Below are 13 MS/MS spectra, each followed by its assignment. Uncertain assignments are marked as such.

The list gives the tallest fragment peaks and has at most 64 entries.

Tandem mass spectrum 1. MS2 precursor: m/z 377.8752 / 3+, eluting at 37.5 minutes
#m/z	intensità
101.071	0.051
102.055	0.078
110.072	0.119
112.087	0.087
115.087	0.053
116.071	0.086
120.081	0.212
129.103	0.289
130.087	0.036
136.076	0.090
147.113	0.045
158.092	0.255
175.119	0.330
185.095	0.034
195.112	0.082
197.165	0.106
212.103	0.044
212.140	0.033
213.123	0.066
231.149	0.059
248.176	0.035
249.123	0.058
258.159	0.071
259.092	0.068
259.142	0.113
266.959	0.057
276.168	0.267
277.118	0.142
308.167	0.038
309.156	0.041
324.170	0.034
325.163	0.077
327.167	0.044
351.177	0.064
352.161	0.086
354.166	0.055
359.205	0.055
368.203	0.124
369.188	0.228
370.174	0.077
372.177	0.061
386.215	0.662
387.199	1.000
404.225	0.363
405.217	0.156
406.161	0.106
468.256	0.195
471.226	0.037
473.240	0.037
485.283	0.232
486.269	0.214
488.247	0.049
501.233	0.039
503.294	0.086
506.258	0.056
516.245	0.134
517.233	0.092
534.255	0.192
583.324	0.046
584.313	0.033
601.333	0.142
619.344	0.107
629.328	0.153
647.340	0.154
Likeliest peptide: KFEELVQT[-18.0106]R (confidence 0.85)
Monoisotopic mass: 1130.6084 Da | Intensity explained: 68% | Measured neutral mass: 1130.604 Da
Fragment matches: imm. Q = 101.07; imm. E = 102.06; imm. R-NH3 = 112.09; imm. F = 120.08; y1-NH3 = 158.09; y1 = 175.12; y3-NH3²⁺ = 185.10; int. QT[-18.0106] = 212.10; a2 = 248.18; int. FE-CO = 249.12; y2 = 258.16; int. EE = 259.09; b2-NH3 = 259.14; b2 = 276.17; int. FE = 277.12; b5²⁺ = 324.17; int. EEL-H2O = 354.17; y3-H2O = 368.20; y3-NH3 = 369.19; int. EEL = 372.18; y3 = 386.22; b3-H2O = 387.20; b3 = 405.22; int. FEE = 406.16; y4-NH3 = 468.26; y4 = 485.28; a4 = 506.26; b4-H2O = 516.25; b4-NH3 = 517.23; b4 = 534.26; a5 = 619.34; b5-H2O = 629.33; b5 = 647.34

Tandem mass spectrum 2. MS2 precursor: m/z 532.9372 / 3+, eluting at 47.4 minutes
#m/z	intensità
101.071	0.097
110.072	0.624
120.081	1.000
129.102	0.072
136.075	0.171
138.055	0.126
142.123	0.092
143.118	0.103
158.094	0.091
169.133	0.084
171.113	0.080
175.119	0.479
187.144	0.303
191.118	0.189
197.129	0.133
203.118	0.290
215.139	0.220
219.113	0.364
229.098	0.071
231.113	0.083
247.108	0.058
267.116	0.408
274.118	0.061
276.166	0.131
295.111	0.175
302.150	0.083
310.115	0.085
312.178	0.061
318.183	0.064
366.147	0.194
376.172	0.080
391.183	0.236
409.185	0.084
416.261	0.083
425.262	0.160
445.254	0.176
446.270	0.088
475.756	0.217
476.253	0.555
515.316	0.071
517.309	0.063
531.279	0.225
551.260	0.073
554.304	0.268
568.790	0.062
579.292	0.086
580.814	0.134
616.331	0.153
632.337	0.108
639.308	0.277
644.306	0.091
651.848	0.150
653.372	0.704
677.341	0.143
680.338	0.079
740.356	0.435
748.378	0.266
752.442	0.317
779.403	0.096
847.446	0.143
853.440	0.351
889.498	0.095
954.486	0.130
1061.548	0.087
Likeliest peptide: M[+15.9949]FAAVGN[+0.9840]HVVELHR (confidence 0.98)
Monoisotopic mass: 1595.7878 Da | Intensity explained: 55% | Measured neutral mass: 1595.790 Da
Fragment matches: imm. H = 110.07; imm. F = 120.08; int. AV-CO = 143.12; y1-NH3 = 158.09; int. AV = 171.11; y1 = 175.12; int. FA-CO = 191.12; int. FA = 219.11; b2-CH4SO = 231.11; a2 = 267.12; b2 = 295.11; b3-CH4SO = 302.15; int. GN[+0.9840]H = 310.12; y2 = 312.18; y5-H2O²⁺ = 318.18; b3 = 366.15; int. VGN[+0.9840]H = 409.19; y3 = 425.26; y7²⁺ = 445.25; y9²⁺ = 531.28; y4 = 554.30; y10²⁺ = 580.81; y11²⁺ = 616.33; b7-CH4SO = 644.31; y12²⁺ = 651.85; y5 = 653.37; y6 = 752.44; y7 = 889.50; y9 = 1061.55

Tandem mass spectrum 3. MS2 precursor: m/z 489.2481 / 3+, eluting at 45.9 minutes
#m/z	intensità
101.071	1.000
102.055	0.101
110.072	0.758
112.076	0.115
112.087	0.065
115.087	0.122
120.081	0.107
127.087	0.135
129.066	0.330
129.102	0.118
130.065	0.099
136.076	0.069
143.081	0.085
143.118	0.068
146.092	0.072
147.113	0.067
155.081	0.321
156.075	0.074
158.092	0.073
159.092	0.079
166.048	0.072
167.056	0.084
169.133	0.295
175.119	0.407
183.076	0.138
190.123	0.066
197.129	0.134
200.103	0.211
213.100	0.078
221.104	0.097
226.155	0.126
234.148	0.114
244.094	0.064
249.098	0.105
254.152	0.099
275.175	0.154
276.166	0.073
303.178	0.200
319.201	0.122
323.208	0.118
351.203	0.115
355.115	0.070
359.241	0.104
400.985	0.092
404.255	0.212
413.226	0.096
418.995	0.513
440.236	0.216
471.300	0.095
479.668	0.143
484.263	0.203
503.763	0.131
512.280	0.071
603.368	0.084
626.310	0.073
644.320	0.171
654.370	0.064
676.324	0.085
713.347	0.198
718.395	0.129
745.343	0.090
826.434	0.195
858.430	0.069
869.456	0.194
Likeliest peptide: LGGEM[+15.9949]DKDMIAIR picked at isotope +1 (confidence 0.75)
Measured neutral mass: 1464.722 Da (M+1 peak)
Fragment matches: imm. E = 102.06; imm. R-NH3 = 112.09; a2 = 143.12; y1-NH3 = 158.09; y1 = 175.12; y3 = 359.24; y5 = 603.37; y12-CH4SO²⁺ = 644.32; y12²⁺ = 676.32; y6 = 718.40

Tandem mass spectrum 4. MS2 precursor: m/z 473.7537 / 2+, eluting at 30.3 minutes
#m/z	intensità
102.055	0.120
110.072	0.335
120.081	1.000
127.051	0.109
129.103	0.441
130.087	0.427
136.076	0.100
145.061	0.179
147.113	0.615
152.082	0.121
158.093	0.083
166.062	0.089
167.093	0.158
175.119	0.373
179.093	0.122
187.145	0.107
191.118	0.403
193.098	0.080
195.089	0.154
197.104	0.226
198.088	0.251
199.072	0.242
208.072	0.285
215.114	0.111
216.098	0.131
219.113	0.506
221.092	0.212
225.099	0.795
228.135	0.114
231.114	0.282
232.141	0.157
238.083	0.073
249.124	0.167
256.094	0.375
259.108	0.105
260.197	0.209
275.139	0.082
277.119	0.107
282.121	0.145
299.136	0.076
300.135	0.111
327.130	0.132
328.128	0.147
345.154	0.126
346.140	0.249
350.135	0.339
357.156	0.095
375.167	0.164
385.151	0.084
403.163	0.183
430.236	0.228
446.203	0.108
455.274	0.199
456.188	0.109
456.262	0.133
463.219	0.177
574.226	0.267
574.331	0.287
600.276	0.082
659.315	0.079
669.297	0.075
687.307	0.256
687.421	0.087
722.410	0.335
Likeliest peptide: SHGYELIK (confidence 0.99)
Monoisotopic mass: 945.4920 Da | Intensity explained: 38% | Measured neutral mass: 945.493 Da | Specificity: one end was not made by the enzyme
Fragment matches: imm. E = 102.06; imm. H = 110.07; y1-H2O = 129.10; y1-NH3 = 130.09; imm. Y = 136.08; y1 = 147.11; a2 = 197.10; b2 = 225.10; y2 = 260.20; b3 = 282.12; int. GYE = 350.14; y7²⁺ = 430.24; int. GYEL = 463.22; b5 = 574.23; a6 = 659.32; b6-H2O = 669.30; b6 = 687.31; y6 = 722.41

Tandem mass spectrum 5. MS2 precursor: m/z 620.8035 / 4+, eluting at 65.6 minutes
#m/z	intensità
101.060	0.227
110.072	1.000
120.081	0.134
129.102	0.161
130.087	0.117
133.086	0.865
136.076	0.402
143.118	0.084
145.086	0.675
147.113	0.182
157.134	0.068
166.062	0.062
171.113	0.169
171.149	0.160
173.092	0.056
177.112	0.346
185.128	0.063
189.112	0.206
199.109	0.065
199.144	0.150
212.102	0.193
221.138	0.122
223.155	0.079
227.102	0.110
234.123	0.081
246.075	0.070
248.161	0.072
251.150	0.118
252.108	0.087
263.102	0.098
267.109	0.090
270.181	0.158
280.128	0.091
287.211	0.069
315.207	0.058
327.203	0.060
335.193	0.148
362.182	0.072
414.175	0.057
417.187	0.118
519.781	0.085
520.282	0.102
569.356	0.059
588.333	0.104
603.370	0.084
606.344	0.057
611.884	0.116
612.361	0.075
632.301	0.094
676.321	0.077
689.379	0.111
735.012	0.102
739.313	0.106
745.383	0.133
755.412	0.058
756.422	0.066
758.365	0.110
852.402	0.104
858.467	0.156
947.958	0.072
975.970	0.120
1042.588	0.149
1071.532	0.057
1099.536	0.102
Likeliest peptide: LGGPNFHEIPINRPTC[+57.0215]PYHNF (confidence 0.85)
Monoisotopic mass: 2479.1855 Da | Intensity explained: 30% | Measured neutral mass: 2479.185 Da | Specificity: one end was not made by the enzyme
Fragment matches: imm. H = 110.07; imm. F = 120.08; imm. Y = 136.08; a2 = 143.12; b2 = 171.11; int. GGP = 212.10; y2-NH3 = 263.10; y2 = 280.13; b7²⁺ = 362.18; int. FHE = 414.18; y3 = 417.19; y15³⁺ = 632.30; y12²⁺ = 758.37; b8 = 852.40; y15²⁺ = 947.96

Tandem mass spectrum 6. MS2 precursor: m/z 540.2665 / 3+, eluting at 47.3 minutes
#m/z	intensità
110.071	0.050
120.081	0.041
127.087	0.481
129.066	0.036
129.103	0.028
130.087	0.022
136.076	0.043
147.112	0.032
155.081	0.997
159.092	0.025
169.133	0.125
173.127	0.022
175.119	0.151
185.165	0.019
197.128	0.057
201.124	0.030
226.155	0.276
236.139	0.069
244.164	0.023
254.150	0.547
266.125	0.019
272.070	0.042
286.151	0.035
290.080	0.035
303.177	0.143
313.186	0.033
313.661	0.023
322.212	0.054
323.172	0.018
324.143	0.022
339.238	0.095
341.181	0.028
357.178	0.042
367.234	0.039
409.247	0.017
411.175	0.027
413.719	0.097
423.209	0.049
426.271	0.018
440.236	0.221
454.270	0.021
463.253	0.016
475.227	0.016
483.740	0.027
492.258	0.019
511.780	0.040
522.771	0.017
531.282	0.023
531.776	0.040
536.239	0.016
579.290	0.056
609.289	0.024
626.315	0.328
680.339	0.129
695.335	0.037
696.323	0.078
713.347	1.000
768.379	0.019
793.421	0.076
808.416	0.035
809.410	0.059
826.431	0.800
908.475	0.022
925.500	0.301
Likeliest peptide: TNHFHTIEELSYK (confidence 0.30)
Measured neutral mass: 1617.778 Da
Fragment matches: imm. H = 110.07; imm. F = 120.08; y1-H2O = 129.10; y1-NH3 = 130.09; imm. Y = 136.08; y1 = 147.11; y6 = 768.38

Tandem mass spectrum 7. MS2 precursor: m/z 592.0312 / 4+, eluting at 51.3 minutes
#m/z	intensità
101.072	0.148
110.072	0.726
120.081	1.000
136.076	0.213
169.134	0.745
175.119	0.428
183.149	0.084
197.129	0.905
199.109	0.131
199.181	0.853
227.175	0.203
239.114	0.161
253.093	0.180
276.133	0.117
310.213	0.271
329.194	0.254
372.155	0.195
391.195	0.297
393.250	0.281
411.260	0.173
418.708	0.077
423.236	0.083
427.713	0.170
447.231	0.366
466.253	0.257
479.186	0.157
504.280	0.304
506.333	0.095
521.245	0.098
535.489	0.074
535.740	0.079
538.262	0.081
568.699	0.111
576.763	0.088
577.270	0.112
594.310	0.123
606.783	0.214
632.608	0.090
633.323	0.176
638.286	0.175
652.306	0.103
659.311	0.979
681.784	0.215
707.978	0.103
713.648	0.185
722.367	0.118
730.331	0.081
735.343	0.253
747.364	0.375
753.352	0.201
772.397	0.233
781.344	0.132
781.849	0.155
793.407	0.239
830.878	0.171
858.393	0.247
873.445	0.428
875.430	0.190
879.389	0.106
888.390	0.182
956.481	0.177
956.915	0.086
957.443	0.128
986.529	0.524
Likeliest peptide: no reliable match
Measured neutral mass: 2364.096 Da

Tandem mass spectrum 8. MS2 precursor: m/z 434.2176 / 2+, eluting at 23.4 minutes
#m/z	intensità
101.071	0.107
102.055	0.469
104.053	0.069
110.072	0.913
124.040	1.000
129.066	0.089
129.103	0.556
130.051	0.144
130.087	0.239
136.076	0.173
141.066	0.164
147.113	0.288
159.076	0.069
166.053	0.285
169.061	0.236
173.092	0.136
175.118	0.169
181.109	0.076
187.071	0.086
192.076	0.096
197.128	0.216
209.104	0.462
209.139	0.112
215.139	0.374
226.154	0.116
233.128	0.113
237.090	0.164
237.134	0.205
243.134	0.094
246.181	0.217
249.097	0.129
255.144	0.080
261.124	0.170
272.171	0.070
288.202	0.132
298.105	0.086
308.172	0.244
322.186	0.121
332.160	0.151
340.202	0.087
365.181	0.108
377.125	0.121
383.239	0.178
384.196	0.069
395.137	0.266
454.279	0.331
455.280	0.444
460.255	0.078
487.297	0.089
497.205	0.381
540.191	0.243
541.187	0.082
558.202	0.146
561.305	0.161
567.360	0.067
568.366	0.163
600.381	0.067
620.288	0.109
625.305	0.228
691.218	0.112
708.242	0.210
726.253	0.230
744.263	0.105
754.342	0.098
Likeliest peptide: LEKPYAM[+15.9949] (confidence 0.75)
Measured neutral mass: 866.421 Da
Fragment matches: imm. E = 102.06; imm. M = 104.05; imm. Y = 136.08; y1 = 166.05; y2-CH4SO = 173.09; a2 = 215.14; y2 = 237.09; b2 = 243.13; y4 = 497.21; y5-CH4SO = 561.31; y5 = 625.31; y6 = 754.34

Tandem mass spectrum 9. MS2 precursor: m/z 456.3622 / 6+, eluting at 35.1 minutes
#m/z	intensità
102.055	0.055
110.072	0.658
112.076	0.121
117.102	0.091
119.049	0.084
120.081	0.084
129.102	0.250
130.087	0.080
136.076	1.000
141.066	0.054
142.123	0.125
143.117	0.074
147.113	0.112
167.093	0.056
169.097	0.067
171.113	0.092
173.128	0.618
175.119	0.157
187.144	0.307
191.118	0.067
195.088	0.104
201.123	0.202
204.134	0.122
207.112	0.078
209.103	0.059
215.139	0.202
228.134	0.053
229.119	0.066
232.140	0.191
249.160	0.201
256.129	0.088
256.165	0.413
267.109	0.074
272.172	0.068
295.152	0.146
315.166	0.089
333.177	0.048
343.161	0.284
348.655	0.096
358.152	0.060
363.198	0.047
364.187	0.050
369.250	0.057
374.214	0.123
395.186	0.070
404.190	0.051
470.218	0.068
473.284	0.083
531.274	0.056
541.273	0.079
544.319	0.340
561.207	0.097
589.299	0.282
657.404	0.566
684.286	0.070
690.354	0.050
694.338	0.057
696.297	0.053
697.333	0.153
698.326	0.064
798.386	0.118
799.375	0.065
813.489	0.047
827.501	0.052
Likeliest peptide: SLYLYGHC[+57.0215]AEGDC[+57.0215]REDEHAHEGK (confidence 0.90)
Monoisotopic mass: 2732.1344 Da | Intensity explained: 40% | Measured neutral mass: 2732.130 Da | Specificity: one end was not made by the enzyme
Fragment matches: imm. E = 102.06; imm. H = 110.07; y1-H2O = 129.10; y1-NH3 = 130.09; imm. Y = 136.08; y1 = 147.11; y3²⁺ = 167.09; a2 = 173.13; b2 = 201.12; y2 = 204.13; y3-H2O = 315.17; y3 = 333.18; int. YGH = 358.15; b3 = 364.19; y7-H2O²⁺ = 395.19; y7²⁺ = 404.19; y5 = 541.27; int. DC[+57.0215]RE = 561.21; y11²⁺ = 684.29

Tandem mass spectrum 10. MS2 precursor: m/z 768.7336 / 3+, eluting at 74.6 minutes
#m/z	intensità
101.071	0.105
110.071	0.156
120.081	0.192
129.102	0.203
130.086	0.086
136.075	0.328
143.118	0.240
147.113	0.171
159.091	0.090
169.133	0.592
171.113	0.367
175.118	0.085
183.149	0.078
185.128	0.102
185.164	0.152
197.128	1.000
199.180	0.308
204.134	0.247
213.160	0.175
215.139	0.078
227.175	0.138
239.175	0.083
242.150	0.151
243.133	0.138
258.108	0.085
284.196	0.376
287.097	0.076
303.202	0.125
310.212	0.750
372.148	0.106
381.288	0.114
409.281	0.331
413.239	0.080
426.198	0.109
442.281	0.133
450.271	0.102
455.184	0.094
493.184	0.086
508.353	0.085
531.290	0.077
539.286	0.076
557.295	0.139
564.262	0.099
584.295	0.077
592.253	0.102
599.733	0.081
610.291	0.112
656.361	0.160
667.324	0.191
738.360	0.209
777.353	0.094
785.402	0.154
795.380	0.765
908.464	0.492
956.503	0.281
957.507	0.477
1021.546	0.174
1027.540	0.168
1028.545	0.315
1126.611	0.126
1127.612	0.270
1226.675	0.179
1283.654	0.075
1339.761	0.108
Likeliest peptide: AVIESGVELGDNVIIGAGC[+57.0215]FVGK (confidence 0.99)
Monoisotopic mass: 2303.1831 Da | Intensity explained: 38% | Measured neutral mass: 2303.179 Da | Specificity: one end was not made by the enzyme
Fragment matches: imm. F = 120.08; y1-H2O = 129.10; y1-NH3 = 130.09; a2 = 143.12; y1 = 147.11; b2 = 171.11; y2 = 204.13; int. IGA = 242.15; b3 = 284.20; int. GDN = 287.10; y3 = 303.20; b4 = 413.24; y4 = 450.27; b6-H2O = 539.29; b6 = 557.30; b7 = 656.36; y6 = 667.32; y7 = 738.36; b8 = 785.40; y8 = 795.38; y9 = 908.46; y10 = 1021.55; b13 = 1283.65

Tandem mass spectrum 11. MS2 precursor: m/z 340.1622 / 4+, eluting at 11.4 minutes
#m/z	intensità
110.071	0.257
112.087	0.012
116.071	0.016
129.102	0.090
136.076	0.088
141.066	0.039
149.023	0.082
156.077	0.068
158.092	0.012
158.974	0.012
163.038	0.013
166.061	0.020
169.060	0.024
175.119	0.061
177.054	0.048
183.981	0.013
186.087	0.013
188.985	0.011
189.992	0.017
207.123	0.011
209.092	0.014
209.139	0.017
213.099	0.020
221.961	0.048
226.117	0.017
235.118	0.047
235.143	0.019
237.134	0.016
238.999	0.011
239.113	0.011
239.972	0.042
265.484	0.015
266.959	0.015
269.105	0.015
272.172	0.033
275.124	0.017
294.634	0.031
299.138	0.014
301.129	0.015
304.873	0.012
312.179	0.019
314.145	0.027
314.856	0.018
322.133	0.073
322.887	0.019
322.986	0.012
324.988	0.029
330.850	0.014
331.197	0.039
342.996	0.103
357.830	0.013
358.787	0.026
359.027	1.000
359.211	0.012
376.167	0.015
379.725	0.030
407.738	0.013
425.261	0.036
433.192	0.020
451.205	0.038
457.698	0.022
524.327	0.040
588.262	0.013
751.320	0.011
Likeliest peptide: TDKVYYHHTGH (confidence 0.98)
Monoisotopic mass: 1356.6211 Da | Intensity explained: 21% | Measured neutral mass: 1356.620 Da | Specificity: one end was not made by the enzyme
Fragment matches: imm. H = 110.07; imm. Y = 136.08; y1 = 156.08; y2 = 213.10; y5²⁺ = 294.63; y3 = 314.15; y6²⁺ = 376.17; y4-H2O = 433.19; y4 = 451.21; y7²⁺ = 457.70; y5 = 588.26; y6 = 751.32

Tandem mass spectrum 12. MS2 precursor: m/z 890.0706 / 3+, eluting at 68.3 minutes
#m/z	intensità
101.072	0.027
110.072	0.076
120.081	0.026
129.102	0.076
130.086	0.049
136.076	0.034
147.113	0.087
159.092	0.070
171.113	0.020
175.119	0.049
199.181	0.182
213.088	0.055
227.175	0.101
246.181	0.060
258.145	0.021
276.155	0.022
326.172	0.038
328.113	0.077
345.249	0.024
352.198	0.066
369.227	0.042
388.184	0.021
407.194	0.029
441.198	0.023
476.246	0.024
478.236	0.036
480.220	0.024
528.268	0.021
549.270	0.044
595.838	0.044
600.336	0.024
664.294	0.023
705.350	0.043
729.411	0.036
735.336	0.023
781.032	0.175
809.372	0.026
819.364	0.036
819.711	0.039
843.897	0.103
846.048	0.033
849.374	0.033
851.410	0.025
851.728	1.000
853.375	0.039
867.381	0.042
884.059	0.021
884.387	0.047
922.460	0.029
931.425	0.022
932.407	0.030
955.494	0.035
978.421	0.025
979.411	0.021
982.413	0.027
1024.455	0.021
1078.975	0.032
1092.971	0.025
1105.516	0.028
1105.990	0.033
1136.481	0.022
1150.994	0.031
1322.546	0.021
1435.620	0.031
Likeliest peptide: DPDIYAIGDC[+57.0215]ASC[+57.0215]PRPEGGFVPPR with a sodium ion in place of a proton (+21.982 Da); the site is not settled (confidence 0.40)
Measured neutral mass: 2667.190 Da
Fragment matches: imm. F = 120.08; imm. Y = 136.08; y1 = 175.12; b2 = 213.09; int. PDI = 326.17; b3 = 328.11; y3-NH3 = 352.20; y3 = 369.23; b4 = 441.20; y7 = 729.41; y21³⁺ = 781.03; y15²⁺ = 843.90; y23³⁺ = 851.73; prec-H2O³⁺ = 884.06; prec-NH3³⁺ = 884.39; y17-NH3²⁺ = 932.41; y9 = 955.49; b9 = 982.41; y19-NH3²⁺ = 1024.46; y20-H2O²⁺ = 1105.52; y20-NH3²⁺ = 1105.99

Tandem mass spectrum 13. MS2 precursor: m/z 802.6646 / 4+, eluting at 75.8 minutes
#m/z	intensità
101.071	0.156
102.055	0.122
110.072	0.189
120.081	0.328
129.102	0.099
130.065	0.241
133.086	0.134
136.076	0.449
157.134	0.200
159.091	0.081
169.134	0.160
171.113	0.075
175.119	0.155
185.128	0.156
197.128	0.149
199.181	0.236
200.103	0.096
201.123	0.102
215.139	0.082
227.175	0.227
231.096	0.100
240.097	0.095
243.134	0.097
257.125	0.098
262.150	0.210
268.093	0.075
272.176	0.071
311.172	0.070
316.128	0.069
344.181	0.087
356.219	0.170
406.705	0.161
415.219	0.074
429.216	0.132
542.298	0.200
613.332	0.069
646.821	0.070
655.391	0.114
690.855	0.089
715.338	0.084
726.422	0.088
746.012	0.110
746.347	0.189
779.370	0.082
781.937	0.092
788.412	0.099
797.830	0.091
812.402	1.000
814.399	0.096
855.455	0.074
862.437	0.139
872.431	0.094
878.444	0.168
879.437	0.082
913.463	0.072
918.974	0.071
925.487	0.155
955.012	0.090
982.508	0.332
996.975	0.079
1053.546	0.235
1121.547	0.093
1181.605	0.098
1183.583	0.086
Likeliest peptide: LLEWIAESN[+0.9840]GSVALTELAQQAGLPNSTTHR (confidence 0.70); else LLEWIAESNGSVALTELAQQAGLPNSTTHR picked at isotope +1 (confidence 0.20)
Either deamidation, or the instrument picked a heavier isotope.
Measured neutral mass: 3206.629 Da
Fragment matches, assuming the first: imm. Q = 101.07; imm. E = 102.06; imm. H = 110.07; int. IA-CO = 157.13; imm. W = 159.09; int. VA = 171.11; y1 = 175.12; int. IA = 185.13; int. LT-H2O = 197.13; a2 = 199.18; int. AQ = 200.10; int. LT = 215.14; b2 = 227.18; int. TE = 231.10; int. LE = 243.13; int. QQ = 257.13; int. EW = 316.13; int. LTE = 344.18; b3 = 356.22; y7²⁺ = 406.71; int. ALTE = 415.22; int. LEW = 429.22; b4 = 542.30; y12-NH3²⁺ = 646.82; y13²⁺ = 690.86; b6 = 726.42; y7 = 812.40; b7 = 855.46; y16²⁺ = 862.44; y17²⁺ = 918.97; y8 = 925.49; y9 = 982.51; y10 = 1053.55; y11 = 1181.61

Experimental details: Protease: trypsin. Acquired on Q Exactive HF with HCD.